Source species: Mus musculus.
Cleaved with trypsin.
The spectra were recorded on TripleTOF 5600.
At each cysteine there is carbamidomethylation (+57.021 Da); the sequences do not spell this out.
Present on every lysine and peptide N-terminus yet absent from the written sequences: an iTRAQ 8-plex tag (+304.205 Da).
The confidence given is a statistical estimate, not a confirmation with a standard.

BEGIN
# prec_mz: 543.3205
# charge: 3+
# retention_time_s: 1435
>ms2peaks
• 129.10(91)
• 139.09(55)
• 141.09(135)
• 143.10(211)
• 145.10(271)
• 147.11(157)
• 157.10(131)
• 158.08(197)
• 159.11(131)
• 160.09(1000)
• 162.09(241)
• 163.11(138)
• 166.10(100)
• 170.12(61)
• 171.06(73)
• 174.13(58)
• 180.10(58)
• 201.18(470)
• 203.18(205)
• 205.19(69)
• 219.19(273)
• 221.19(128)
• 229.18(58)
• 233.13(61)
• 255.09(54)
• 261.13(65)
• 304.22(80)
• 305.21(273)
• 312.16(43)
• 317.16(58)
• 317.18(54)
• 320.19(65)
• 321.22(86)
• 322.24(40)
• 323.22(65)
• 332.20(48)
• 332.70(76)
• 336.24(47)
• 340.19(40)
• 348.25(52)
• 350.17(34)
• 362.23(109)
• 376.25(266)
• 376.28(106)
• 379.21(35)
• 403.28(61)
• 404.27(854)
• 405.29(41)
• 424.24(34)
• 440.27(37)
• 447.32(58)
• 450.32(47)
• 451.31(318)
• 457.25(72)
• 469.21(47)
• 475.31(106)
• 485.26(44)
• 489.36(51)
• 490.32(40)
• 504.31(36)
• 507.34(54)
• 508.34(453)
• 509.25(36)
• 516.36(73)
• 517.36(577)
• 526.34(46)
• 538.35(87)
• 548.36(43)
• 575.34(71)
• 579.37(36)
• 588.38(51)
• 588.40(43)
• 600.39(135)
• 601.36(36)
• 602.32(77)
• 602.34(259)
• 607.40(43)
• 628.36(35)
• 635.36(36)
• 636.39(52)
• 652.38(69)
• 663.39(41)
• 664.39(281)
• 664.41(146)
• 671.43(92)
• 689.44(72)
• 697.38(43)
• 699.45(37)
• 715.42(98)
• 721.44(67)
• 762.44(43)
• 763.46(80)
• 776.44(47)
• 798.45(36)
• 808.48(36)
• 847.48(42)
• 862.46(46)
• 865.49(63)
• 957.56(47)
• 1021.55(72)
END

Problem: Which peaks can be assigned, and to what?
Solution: 451.31 [y1], 508.34 [y2], 607.40 [y3], 664.41 [y4], 721.44 [y5], 808.48 [y6], 865.49 [y7], 404.27 [b1], 517.36 [b2], 664.39 [b3], 763.46 [b4], 1021.55 [b8], 490.32 [y2-H2O], 847.48 [y7-H2O], 424.24 [y7-H2O^2], 600.39 [b3-CH4SO], 957.56 [b8-CH4SO], 376.28 [a1], 489.36 [a2], 636.39 [a3], 305.21 [intact tag]

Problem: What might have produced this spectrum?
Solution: VIM[Oxidation]VGSGGVGK (confidence 0.99)